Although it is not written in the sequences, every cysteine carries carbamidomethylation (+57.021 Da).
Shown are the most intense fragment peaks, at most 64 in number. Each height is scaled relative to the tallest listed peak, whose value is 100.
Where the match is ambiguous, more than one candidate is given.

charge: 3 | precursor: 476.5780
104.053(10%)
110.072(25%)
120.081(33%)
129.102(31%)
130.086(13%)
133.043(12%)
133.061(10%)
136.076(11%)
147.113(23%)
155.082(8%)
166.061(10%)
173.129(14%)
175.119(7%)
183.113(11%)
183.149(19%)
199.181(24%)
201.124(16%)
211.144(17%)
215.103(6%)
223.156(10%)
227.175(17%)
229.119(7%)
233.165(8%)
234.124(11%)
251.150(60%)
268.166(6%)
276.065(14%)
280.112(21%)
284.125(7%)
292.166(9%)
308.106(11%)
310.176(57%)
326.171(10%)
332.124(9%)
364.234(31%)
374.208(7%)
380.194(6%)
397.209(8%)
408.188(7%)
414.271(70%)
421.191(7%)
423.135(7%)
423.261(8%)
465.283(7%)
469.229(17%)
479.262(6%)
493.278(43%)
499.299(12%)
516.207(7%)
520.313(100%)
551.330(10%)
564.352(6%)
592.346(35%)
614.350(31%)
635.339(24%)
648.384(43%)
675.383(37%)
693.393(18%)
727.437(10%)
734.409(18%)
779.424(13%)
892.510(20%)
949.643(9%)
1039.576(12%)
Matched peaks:
147.113 y1 +K
414.271 y4 +PGL
551.330 y5 +H
648.384 y6 +P
779.424 y7 +M
892.510 y8 +L
1039.576 y9 +F
229.119 b2 +LD
129.102 y1-H2O
130.086 y1-NH3
201.124 a2
268.166 int PGL
421.191 int CFL
423.135 int DCF
104.053 imm(M)
110.072 imm(H)
120.081 imm(F)
133.043 imm(C(cam))
Proposed peptide: LDCFLMPHPGLK
Estimated probability: 99%
PTMs: only the fixed ones
Molecular formula: C65H102N16O16S2
Calculated monoisotopic mass: 1426.7101 Da
Mass error: +1.4 ppm
Explained intensity: 30%
Backbone bonds with an ion: 8 of 11
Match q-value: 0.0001
Source protein: Putative atlastin (G4VPP5)
Protein positions: 242-253
Order not shown by the fragments: L1-D2, P9-L11
Another precursor seems to contribute: LHLEVTVDPIYK, 3+, precursor 476.27. Ions: b2 251.150, y2 310.176, b3 364.234, y3 423.261, b4 493.278, y4 520.313, b5 592.346, y5 635.339, b6 693.393, y6 734.409

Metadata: Material from Schistosoma mansoni was analysed. Sample details: material: esophageal fragment; time: adult, 45 days after mouse infection. The protein sample was treated with trypsin for digestion.